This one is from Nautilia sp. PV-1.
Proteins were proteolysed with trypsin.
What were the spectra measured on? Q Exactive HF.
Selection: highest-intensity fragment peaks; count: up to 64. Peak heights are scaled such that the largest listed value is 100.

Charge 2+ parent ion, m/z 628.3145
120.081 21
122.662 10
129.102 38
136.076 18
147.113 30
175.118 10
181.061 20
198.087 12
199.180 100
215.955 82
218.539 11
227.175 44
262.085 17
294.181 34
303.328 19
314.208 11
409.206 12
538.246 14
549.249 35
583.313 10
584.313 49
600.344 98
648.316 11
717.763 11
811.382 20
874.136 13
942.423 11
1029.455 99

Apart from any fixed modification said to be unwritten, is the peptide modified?
No reportable modification.

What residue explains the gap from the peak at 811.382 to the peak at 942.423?
The spacing comes out at 131.041. That corresponds to methionine (M), residue mass 131.040.

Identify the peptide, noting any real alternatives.
ILSMYVGESEK (confidence 0.99)

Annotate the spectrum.
129.102 [y1-H2O], 136.076 [imm. Y], 147.113 [y1], 199.180 [a2], 227.175 [b2], 314.208 [b3], 549.249 [y5], 648.316 [y6], 811.382 [y7], 942.423 [y8], 1029.455 [y9]

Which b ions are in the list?
b2 and b3.

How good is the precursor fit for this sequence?
Calculated m/z 628.3156 implies an error of -1.7 ppm.